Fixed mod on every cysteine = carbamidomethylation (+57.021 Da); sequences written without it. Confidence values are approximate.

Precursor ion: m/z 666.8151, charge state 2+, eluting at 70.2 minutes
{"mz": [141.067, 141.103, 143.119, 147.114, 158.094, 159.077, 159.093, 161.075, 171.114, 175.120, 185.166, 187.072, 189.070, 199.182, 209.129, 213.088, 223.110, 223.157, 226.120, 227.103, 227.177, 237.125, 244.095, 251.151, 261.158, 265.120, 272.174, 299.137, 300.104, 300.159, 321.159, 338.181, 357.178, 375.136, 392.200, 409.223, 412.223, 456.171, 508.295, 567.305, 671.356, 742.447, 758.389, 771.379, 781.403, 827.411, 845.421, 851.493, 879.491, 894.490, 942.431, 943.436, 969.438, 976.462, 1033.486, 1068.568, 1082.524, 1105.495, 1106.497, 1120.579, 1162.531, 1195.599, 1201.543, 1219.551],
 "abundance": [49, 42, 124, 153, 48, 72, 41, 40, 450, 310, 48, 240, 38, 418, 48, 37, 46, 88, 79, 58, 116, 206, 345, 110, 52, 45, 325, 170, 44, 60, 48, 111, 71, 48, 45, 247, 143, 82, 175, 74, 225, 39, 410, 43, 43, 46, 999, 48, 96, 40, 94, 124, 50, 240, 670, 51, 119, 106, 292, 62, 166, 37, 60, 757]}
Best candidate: IGEGMSSYVAYR [90%]
PTMs: none
Chemical formula: C58H89N15O19S
Monoisotopic mass: 1331.6180 Da
Matched intensity: 62%
Backbone bonds with an ion: 11 of 11
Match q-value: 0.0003
Protein's organism: Bombyx mori
Annotated peaks: y1 (175.120) | y2 (338.181) | y3 (409.223) | y4 (508.295) | y5 (671.356) | y6 (758.389) | y7 (845.421) | y8 (976.462) | y9 (1033.486) | y10 (1162.531) | y11 (1219.551) | b2 (171.114) | b3 (300.159) | b4 (357.178) | y1-NH3 (158.094) | y2-NH3 (321.159) | y3-NH3 (392.200) | y7-H2O (827.411) | y11-H2O (1201.543) | a2 (143.119) | int(GE-CO) (159.077) | int(GM-CO) (161.075) | int(GE) (187.072) | int(GM) (189.070) | int(GEG) (244.095) | int(GEGM) (375.136)
Probable second peptide in the scan: VIPEIDVPGHTR (2+), giving y5 (567.305) | y7 (781.403) | y8 (894.490) | y10 (1120.579)

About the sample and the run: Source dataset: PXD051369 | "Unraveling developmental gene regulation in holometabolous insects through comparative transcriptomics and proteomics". Species: Bombyx mori. Sample details: material: whole animal; time: egg, freshly laid (white); stage: egg. Enzymatic digestion was performed using trypsin. Tandem mass spectra were obtained on Orbitrap Exploris 480 by means of HCD fragmentation.